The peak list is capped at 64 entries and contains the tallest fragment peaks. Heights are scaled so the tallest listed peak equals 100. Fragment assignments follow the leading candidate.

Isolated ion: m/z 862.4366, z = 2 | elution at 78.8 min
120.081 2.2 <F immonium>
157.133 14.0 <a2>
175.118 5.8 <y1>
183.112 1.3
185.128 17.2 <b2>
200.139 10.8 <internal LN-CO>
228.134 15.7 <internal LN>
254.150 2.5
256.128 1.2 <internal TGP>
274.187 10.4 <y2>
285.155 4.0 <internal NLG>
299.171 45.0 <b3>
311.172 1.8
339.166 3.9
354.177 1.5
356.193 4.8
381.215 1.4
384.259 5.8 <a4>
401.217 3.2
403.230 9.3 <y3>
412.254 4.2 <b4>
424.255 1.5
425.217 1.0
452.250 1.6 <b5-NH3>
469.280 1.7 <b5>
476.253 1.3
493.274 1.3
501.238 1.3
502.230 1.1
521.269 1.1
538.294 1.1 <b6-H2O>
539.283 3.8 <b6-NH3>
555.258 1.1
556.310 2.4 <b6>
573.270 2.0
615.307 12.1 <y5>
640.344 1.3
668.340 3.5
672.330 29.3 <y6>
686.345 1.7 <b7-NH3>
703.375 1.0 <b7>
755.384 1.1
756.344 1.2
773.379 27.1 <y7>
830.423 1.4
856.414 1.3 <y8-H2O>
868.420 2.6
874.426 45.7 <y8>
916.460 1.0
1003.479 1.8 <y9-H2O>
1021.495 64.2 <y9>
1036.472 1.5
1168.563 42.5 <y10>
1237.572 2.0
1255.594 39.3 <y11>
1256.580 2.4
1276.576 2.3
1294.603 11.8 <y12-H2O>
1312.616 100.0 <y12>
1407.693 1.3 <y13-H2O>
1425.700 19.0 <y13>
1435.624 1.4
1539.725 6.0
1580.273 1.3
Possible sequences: {"ALNLGSFFTTGPDEVR": "high"}
Mods: none
Elemental formula: C77H118N20O25
Monoisotopic mass: 1722.8577 Da
Error: +0.5 ppm
Cleavages seen: 13 of 15
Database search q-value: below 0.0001
From protein: Obg-like ATPase 1 (SMACR_04940, A0A8S8ZFH1)
Protein positions: 511-526
Stretches of unproven order: A1-L2, P12-D13

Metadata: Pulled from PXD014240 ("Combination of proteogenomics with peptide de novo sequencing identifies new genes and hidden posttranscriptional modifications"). In terms of species, the sample is from Sordaria macrospora. Conditions of this sample: strain: R19027 (wild type); genotype: wild type; genome: PRJNA391581; material: mycelium; time: 7 days; medium: BMM liquid medium; method: trypsin digestion, pH 8. Digestion: trypsin.